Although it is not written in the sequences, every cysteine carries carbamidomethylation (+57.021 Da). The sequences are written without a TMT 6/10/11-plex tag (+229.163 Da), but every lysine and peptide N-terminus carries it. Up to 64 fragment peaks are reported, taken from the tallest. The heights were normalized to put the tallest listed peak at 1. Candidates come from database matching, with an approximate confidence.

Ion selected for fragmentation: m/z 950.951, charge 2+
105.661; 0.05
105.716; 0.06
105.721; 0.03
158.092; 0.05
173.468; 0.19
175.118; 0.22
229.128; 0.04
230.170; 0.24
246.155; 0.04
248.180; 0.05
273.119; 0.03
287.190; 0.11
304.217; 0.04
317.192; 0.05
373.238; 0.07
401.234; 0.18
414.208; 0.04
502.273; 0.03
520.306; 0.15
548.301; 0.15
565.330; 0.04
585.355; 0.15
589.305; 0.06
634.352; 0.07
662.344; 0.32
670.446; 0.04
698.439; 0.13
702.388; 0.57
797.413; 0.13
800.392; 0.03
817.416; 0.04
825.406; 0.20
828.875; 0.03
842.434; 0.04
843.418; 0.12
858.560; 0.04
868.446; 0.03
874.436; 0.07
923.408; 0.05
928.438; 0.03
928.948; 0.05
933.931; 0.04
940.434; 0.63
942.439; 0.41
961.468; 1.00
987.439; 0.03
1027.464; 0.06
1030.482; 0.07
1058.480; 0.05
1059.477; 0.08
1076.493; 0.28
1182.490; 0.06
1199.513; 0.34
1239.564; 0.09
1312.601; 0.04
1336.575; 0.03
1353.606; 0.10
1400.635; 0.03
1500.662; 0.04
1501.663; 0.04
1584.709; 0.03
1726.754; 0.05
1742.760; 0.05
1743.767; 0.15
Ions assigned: 175.118 -> y1, 246.155 -> y2, 317.192 -> y3, 502.273 -> y5, 589.305 -> y6, 702.388 -> y7, 817.416 -> y8, 874.436 -> y9, 961.468 -> y10, 1076.493 -> y11, 1239.564 -> y12, 1353.606 -> y13, 1500.662 -> y14, 287.190 -> b1, 401.234 -> b2, 548.301 -> b3, 662.344 -> b4, 825.406 -> b5, 940.434 -> b6, 1027.464 -> b7, 1199.513 -> b9, 1312.601 -> b10, 1584.709 -> b13, 158.092 -> y1-NH3, 229.128 -> y2-NH3, 414.208 -> y4-NH3, 800.392 -> y8-NH3, 1058.480 -> y11-H2O, 1059.477 -> y11-NH3, 1336.575 -> y13-NH3, 923.408 -> b6-NH3, 1182.490 -> b9-NH3, 373.238 -> a2, 520.306 -> a3, 634.352 -> a4, 797.413 -> a5, 942.439 -> prec-NH3 2+, 273.119 -> internal-SAN, 230.170 -> cleaved tag, 1501.663 -> y14 isotope
Proposed sequence: GNFNYN(+0.98)SGDISANAAR - 99%
Modifications: deamidation on N6 | Molecular formula: C77[13C]4H122N23[15N]O29 | Bond coverage: 14 of 15 | From protein: Beta-xylanase (CTHT_0050050, G0SBF1) | Location: 77-92 | Species: Chaetomium thermophilum | Neutral mass: 1899.887 Da | Order taken from the database: A12-N13

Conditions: Source organism: Thermochaetoides thermophila. Conditions of this sample: strain: CGMCC 3.17990; material: mycelium; medium: CCM medium; time: 3 days growth; temperature: 30, 50 and 55 °C mixed in one TMT set; fraction: 8. Protease for the digest: trypsin. The peptide ions were fragmented by HCD; the mass spectrometer was Q Exactive Plus.